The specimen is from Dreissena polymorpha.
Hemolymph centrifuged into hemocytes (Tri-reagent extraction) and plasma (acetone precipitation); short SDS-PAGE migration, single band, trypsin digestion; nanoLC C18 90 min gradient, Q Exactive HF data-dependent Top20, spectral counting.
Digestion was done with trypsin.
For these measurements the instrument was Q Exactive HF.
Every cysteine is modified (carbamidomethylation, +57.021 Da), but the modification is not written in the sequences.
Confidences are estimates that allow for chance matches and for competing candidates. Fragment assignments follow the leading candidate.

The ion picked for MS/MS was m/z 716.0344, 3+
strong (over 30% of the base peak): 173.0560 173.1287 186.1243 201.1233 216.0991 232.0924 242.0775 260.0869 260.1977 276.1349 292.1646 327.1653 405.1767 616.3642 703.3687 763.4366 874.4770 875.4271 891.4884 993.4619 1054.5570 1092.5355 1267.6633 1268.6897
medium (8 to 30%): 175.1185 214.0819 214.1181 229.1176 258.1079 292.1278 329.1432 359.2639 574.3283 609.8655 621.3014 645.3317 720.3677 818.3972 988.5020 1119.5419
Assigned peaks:
m/z 260.0869: b3
m/z 1054.5570: y8
m/z 763.4366: y6
m/z 242.0775: b3-H2O
m/z 201.1233: int SI
m/z 891.4884: y7
m/z 173.0560: b2
m/z 216.0991: int TN
m/z 173.1287: int SI-CO
m/z 260.1977: y2
m/z 1267.6633: y10
m/z 993.4619: b9
m/z 874.4770: y7-NH3
m/z 276.1349: int QF
m/z 232.0924: a3
m/z 292.1646: int YK
m/z 616.3642: y5
m/z 1092.5355: b10
m/z 405.1767: int FQE
m/z 229.1176: int EV
m/z 359.2639: y3
m/z 292.1278: int YQ
m/z 258.1079: int QE
Match: DGSITNYKNVYQFQEVLK
Posterior probability: 99%
Modified residues: none
Formula: C97H148N24O31
Calculated mass: 2145.0742 Da
Backbone bonds with an ion: 10 of 17
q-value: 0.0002
Protein: C3/C5 convertase (DPMN_149288, A0A9D4FB33)
Protein's organism: Dreissena polymorpha
Apparently also in the isolation window: VNDVEIKDIMIGDEASQLR (3+, m/z 715.70): y1 175.1185, b2 214.1181, b3 329.1432, y5 574.3283, y6 703.3687, y7 818.3972, y9 988.5020, y10 1119.5419